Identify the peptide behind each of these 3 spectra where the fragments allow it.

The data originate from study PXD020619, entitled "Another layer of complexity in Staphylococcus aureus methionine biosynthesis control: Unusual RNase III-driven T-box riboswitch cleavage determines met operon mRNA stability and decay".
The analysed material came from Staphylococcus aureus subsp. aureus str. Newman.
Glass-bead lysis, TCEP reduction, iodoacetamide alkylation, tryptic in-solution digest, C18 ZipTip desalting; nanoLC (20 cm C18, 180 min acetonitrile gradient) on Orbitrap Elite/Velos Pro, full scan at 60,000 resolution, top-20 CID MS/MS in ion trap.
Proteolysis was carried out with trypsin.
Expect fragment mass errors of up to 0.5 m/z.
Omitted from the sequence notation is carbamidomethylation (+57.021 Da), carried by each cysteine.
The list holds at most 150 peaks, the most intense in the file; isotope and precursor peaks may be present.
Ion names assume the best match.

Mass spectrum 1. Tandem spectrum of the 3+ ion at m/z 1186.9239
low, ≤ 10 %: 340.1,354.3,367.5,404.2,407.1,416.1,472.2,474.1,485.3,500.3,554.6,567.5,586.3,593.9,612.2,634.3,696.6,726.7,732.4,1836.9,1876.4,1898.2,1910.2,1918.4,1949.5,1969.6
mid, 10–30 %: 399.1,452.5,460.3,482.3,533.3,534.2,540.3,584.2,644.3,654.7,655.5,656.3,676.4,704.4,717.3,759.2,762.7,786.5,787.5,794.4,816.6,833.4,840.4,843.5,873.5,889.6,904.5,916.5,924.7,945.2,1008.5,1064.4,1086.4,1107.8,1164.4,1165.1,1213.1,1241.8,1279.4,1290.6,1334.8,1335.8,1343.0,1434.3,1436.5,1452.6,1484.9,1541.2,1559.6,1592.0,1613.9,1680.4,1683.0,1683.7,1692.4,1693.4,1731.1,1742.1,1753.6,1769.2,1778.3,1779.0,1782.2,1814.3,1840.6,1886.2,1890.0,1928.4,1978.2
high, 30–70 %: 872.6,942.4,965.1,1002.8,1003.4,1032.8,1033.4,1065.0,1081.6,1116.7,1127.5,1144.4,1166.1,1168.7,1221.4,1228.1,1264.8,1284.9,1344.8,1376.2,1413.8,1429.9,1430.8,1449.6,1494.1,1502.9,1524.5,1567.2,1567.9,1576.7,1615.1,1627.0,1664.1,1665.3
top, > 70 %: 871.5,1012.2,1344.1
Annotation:
407.1: y3 +TMR
554.6: y4 +F
655.5: y5 +T
786.5: y6 +M
1002.8: y8 +ES
1430.8: y12
1615.1: y14 +AL
871.5: b8
1241.8: b11 +PCL
1429.9: b13 +TS
1452.6: b27++
1502.9: b28++ +T
1576.7: b29++ +F
1627.0: b30++ +T
1008.5: b19++ or y18++
1065.0: y19++ or b20++
1692.4: b31++ or y31-H2O++
872.6: b8 iso1
First choice: RTTVENGIPCLTSLDTANALTN(deam)VIESMTFTMR with an M+1 precursor
Estimated probability: 30%
Alternatives: RTTVEN(deam)GIPCLTSLDTANALTNVIESMTFTMR with an M+1 precursor (30%); RTTVENGIPCLTSLDTANALTNVIESMTFTMR with an M+2 precursor (25%)

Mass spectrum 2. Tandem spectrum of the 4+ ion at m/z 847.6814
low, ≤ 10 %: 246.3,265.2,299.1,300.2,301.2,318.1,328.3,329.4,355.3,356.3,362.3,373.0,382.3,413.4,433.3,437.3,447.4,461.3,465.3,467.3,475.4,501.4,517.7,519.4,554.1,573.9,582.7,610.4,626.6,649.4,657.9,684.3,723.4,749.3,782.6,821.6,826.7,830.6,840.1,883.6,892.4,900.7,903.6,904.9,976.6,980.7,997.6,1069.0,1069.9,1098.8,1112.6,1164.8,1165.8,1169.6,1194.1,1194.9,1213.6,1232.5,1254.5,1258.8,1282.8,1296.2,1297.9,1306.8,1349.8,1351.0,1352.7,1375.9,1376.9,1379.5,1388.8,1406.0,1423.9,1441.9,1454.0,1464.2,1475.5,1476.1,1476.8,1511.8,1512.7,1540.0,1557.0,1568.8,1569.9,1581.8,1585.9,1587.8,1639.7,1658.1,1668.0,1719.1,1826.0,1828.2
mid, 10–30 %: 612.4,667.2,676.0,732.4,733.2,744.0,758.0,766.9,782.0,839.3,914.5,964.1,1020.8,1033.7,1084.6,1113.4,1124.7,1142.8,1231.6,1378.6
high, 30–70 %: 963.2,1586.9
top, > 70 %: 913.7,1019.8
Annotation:
649.4: y5
1033.7: y9
1375.9: y12 +PNM
913.7: y16++
963.2: y17++ +V
1019.8: y18++ +I
900.7: b8
501.4: b9++ +T
626.6: b11++ +YS
676.0: b12++ +V
732.4: b13++ +I
782.0: b14++ +V
554.1: b15+++ +P
883.6: b8-NH3
667.2: b12-H2O++
821.6: b15-H2O++
1112.6: y20++ or b20++
1164.8: b10 or y10
1376.9: y12 iso1
First choice: GVLHDK(+8)ELTYSVIVPESHPNMPSTVTEAYR(+10)
Estimated probability: 90%
Alternatives: none found
PTMs: a heavy SILAC label on K6 and a heavy SILAC label on R30
Calculated monoisotopic mass: 3386.6936 Da

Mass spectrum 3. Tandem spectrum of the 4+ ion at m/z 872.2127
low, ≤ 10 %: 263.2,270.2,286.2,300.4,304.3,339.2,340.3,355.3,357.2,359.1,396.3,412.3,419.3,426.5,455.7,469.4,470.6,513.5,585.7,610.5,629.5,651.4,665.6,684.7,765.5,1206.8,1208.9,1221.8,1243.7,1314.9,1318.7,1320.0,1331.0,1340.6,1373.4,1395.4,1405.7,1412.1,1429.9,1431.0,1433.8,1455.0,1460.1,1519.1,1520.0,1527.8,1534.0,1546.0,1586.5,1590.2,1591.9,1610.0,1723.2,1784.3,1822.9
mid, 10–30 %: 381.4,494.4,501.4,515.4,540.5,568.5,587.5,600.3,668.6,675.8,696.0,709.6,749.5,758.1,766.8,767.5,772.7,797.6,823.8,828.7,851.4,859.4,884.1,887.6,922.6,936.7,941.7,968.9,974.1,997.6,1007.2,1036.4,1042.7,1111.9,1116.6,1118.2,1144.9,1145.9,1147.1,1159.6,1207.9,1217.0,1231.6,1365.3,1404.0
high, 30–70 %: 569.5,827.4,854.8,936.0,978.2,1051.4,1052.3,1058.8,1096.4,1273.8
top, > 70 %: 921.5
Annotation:
469.4: y4
568.5: y5 +V
828.7: y7 +FI
941.7: y8 +L
1206.8: y10 +HQ
696.0: y12++ +AL
827.4: y14++ +FD
921.5: y16++ +TS
1051.4: y18++ +FL
884.1: y23+++
419.3: b8++
823.8: b15++
936.0: b25+++
1460.1: b26++ +I
1822.9: y16-H2O
286.2: a3
First choice: VTIASNDK(+8)FNASEFLTSFDALHQLFIVSQVK(+8)
Estimated probability: 75%
Alternatives: none found